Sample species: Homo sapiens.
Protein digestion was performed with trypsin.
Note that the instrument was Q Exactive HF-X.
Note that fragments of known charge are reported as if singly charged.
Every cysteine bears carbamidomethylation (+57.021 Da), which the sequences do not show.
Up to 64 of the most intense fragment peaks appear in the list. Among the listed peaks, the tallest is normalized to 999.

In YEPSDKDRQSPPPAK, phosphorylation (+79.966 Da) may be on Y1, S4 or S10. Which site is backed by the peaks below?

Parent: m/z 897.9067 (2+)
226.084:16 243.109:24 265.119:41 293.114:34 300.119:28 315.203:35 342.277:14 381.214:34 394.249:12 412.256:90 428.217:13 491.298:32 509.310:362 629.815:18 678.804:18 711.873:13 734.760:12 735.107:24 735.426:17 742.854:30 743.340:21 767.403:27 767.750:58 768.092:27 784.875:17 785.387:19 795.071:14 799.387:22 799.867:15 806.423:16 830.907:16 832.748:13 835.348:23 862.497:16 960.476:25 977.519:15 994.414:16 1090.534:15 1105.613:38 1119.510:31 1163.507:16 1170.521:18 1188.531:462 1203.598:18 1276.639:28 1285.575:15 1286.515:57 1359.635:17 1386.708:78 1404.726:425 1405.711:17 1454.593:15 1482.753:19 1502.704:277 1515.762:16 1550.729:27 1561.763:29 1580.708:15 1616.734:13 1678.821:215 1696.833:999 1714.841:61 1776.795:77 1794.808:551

Modification at S10 explains b(7) at 835.348, y(8) at 960.476 and b(9) at 1119.510; modification at S4 does not. When tested against b(2) at 293.114, b(9) at 1119.510 and y(13) at 1502.704, the placement at S10 holds and the placement at Y1 does not. The answer is S10, corresponding to YEPSDKDRQS[Phospho]PPPAK.

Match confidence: confident, 99%
Peak annotations:
  1794.808 parent
  1188.531 b(10)-H3PO4
  1404.726 y(13)-H3PO4
  509.310 y(5)
  1502.704 y(13)
  412.256 y(4)
  1286.515 b(10)
  265.119 a(2)
  1105.613 y(10)-H3PO4
  315.203 y(3)
  293.114 b(2)
  1119.510 b(9)
  742.854 y(13)-H2O++
  300.119 internal-PSD
  1550.729 b(14)-H3PO4
  960.476 y(8)
  835.348 b(7)
  743.340 y(13)-NH3++
  1203.598 y(10)
  862.497 y(8)-H3PO4
  1285.575 b(11)-H3PO4
  977.519 y(9)-H3PO4
  428.217 internal-PSDK
  394.249 y(4)-H2O